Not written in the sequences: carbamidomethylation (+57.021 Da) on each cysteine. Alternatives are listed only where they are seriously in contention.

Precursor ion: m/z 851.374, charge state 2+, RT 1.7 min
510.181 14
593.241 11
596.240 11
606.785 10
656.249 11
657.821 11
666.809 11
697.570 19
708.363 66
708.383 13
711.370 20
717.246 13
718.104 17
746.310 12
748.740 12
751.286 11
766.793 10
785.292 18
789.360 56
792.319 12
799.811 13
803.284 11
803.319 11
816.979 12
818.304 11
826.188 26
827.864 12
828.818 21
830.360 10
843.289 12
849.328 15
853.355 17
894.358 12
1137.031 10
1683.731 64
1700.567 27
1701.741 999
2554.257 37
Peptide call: [Gln->pyro-Glu]-QEESAQEKPETEEGK
Confidence: 90%
Modified residues: cyclisation to pyroglutamate on the N-terminus; Elemental formula: C69H108N18O32; Theoretical neutral mass: 1700.7377 Da; Cleavages seen: 4 of 14; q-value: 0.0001
Annotation:
510.181 14 b5-H2O
593.241 11 ?
596.240 11 ?
606.785 10 ?
656.249 11 b6
657.821 11 y12-H2O++
666.809 11 y12++
697.570 19 ?
708.363 66 ?
708.383 13 ?
711.370 20 ?
717.246 13 ?
718.104 17 ?
746.310 12 ?
748.740 12 ?
751.286 11 ?
766.793 10 ?
785.292 18 b7
789.360 56 y7
792.319 12 ?
799.811 13 ?
803.284 11 ?
803.319 11 ?
816.979 12 ?
818.304 11 ?
826.188 26 ?
827.864 12 ?
828.818 21 ?
830.360 10 ?
843.289 12 ?
849.328 15 ?
853.355 17 ?
894.358 12 ?
1137.031 10 ?
1683.731 64 ?
1700.567 27 ?
1701.741 999 precursor
2554.257 37 ?

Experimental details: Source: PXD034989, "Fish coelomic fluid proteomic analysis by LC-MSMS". Cleaved with trypsin. Recorded on timsTOF Pro.